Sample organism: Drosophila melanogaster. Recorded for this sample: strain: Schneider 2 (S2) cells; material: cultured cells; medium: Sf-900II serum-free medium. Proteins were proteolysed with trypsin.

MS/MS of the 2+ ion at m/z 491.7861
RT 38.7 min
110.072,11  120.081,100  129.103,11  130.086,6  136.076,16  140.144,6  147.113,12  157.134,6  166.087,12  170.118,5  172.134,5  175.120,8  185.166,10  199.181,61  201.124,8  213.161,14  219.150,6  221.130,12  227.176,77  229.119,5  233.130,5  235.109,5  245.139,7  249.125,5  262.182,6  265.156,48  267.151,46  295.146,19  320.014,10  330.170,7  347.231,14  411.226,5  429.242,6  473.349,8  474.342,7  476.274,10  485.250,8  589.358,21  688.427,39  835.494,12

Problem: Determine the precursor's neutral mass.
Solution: 981.558 Da, the result of (m/z minus 1.00728) times 2.

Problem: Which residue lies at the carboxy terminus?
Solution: Lysine, symbol K.

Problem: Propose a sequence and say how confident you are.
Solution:
* FFVLESLK	99%

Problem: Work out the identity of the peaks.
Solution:
120.08: imm. F
129.10: y1-H2O
130.09: y1-NH3
147.11: y1
185.17: internal VL-CO
201.12: internal SL
213.16: internal VL
267.15: a2
295.15: b2
330.17: internal LES
347.23: y3
476.27: y4
589.36: y5
688.43: y6
835.49: y7

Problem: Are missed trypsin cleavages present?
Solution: Zero.